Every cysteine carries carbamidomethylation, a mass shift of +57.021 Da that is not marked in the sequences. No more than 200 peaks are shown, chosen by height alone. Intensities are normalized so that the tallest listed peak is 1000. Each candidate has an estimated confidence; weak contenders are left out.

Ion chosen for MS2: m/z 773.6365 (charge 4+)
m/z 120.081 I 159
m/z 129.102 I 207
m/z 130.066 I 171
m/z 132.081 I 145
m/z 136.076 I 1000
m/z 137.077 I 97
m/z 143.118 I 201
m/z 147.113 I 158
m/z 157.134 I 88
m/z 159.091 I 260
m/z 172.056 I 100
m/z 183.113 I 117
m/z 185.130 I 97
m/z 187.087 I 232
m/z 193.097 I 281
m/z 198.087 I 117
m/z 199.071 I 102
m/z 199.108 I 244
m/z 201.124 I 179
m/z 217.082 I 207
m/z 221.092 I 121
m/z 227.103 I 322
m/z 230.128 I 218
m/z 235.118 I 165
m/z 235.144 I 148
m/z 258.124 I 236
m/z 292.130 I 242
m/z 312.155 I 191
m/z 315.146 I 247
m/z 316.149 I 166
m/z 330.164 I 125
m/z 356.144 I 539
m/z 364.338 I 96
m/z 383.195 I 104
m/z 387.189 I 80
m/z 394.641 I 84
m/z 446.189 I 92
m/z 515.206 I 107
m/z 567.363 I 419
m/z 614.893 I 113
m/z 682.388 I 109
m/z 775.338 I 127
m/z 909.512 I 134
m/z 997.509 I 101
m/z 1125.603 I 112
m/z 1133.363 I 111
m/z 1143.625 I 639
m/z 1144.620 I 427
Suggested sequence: AWGIESMPEEVGYALSEVPHNIDHGLIK
Estimated probability: 90%
Formula: C139H211N35O43S
Error: +1.6 ppm
Bonds covered: 8 of 27
Neutral mass: 3090.517 Da
Order taken from the database: A1-W2, I4-M7, P8-V18, P19-H20, N21-I22, H24-I27
Peak annotations:
m/z 129.102: y_1-H2O
m/z 136.076: imm Y
m/z 147.113: y_1
m/z 157.134: int. AL-CO
m/z 159.091: imm W
m/z 183.113: int. LS-H2O
m/z 185.130: int. AL
m/z 193.097: int. GY-CO
m/z 199.071: int. ES-H2O
m/z 199.108: int. PE-CO
m/z 201.124: int. LS
m/z 217.082: int. ES
m/z 221.092: int. GY
m/z 227.103: int. PE
m/z 230.128: a_2
m/z 235.118: int. PH
m/z 258.124: b_2
m/z 292.130: int. GYA
m/z 312.155: int. IES-H2O
m/z 315.146: b_3
m/z 316.149: int. SEV
m/z 330.164: int. IES
m/z 356.144: int. PEE
m/z 387.189: int. GIES
m/z 567.363: y_5
m/z 682.388: y_6
m/z 775.338: b_7
m/z 909.512: y_8
m/z 1125.603: y_10-H2O
m/z 1143.625: y_10
m/z 1144.620: y_10 13C

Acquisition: Organisms in this study: Candida albicans and Proteus mirabilis HI4320. Recorded for this sample: strain: HI4320; medium: KBM cell culture medium; treatment: none (unconditioned medium); time: 5 h. Enzymatic digestion was performed using trypsin. Instrument: Q Exactive HF.